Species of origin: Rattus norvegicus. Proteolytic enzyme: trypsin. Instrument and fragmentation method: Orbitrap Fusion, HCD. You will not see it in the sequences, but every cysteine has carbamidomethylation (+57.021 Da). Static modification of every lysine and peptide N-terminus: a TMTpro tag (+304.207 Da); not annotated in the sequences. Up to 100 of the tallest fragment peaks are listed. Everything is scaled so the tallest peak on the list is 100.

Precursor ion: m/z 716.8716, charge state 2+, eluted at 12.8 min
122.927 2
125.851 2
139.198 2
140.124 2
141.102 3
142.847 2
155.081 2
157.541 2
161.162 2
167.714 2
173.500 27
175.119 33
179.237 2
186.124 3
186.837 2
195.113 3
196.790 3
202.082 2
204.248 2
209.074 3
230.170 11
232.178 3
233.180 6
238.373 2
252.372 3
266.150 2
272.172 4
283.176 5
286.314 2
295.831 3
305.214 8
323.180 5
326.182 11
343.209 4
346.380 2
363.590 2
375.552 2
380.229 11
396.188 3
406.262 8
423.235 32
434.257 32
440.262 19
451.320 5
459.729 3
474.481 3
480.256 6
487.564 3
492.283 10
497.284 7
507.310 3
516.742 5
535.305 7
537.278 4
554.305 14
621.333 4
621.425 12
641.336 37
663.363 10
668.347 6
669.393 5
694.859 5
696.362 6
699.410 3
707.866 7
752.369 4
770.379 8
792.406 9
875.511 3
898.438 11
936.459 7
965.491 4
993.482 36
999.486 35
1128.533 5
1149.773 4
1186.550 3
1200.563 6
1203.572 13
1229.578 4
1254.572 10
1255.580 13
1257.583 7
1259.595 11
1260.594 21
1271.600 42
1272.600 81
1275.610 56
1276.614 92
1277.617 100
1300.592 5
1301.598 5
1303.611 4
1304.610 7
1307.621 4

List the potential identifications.
ETQESGGPPAR - 0.99

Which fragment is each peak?
y1 175.119
y3 343.209
y4 440.262
y5 497.284
y6 554.305
y7 641.336
y8 770.379
y9 898.438
y10 999.486
b1 434.257
b2 535.305
b3 663.363
b4 792.406
b6 936.459
b7 993.482
y3-NH3 326.182
y4-NH3 423.235
y5-NH3 480.256
y6-NH3 537.278
y8-H2O 752.369
a1 406.262
a2 507.310
a7 965.491
prec-H2O^2 707.866
internal SGG 202.082
internal PPA 266.150
whole tag 305.214

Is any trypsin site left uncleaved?
None.

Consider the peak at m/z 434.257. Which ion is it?
It is b1 at m/z 434.257: the first residue (E), charge 1+.